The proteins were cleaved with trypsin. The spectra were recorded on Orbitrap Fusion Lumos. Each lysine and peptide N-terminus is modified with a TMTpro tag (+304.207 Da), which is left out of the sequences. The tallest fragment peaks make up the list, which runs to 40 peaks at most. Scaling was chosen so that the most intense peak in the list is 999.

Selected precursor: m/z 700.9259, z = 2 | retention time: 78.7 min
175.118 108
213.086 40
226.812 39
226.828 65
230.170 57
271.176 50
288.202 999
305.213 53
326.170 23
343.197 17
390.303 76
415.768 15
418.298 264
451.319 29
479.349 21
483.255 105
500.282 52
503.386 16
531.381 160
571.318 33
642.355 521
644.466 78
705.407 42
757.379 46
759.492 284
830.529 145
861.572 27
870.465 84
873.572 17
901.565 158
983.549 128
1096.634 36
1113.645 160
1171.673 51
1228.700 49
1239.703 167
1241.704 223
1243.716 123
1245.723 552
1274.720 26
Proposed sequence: LILDAAPDLR
Assignment confidence: very high, 99%
PTMs: only the fixed ones
Theoretical neutral mass: 1399.8360 Da
Explained intensity: 70%
Bonds covered: 8 of 9
Measured neutral mass: 1399.837 Da
Order taken from the database: P7-D8
What each peak is: 175.12 (y_1 +R), 288.20 (y_2 +L), 500.28 (y_4 +PD), 571.32 (y_5 +A), 642.36 (y_6 +A), 757.38 (y_7 +D), 870.47 (y_8 +L), 983.55 (y_9 +I), 418.30 (b_1 +L), 531.38 (b_2 +I), 644.47 (b_3 +L), 759.49 (b_4 +D), 830.53 (b_5 +A), 901.57 (b_6 +A), 1113.65 (b_8 +PD), 271.18 (y_2-NH3), 483.26 (y_4-NH3), 390.30 (a_1), 503.39 (a_2), 873.57 (a_6), 213.09 (internal PD), 326.17 (internal PDL), 305.21 (whole tag)